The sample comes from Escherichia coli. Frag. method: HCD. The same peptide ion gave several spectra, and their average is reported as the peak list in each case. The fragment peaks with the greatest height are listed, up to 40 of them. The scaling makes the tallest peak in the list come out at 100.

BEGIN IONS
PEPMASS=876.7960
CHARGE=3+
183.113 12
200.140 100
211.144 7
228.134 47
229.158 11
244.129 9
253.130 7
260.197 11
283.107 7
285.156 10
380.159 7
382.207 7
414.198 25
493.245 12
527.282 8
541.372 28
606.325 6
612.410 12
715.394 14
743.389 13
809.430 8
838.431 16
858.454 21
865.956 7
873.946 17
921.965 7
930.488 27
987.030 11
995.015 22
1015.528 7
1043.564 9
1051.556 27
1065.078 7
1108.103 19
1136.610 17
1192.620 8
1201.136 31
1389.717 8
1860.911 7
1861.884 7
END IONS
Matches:
1) NIGEILELAGC(+305.07)DRLTIAPALLK [99%]
Modifications: glutathionylation on C11; Chemical formula: C113H194N30O37S2; Theoretical neutral mass: 2627.3663 Da; Bonds covered: 11 of 21; Source protein: Transaldolase B (talB, P0A870); Position in protein: 229-250; Species: Escherichia coli; Stretches of unproven order: N1-I2, G10-I16, P18-L20, L21-K22
Marked peaks: 260.197 y2, 541.372 y5, 612.410 y6, 838.431 y13²⁺, 873.946 y14²⁺, 930.488 y15²⁺, 995.015 y16²⁺, 1051.556 y17²⁺, 1108.103 y18²⁺, 1201.136 y20²⁺, 228.134 b2, 285.156 b3, 414.198 b4, 527.282 b5, 1192.620 y20-NH3²⁺, 200.140 a2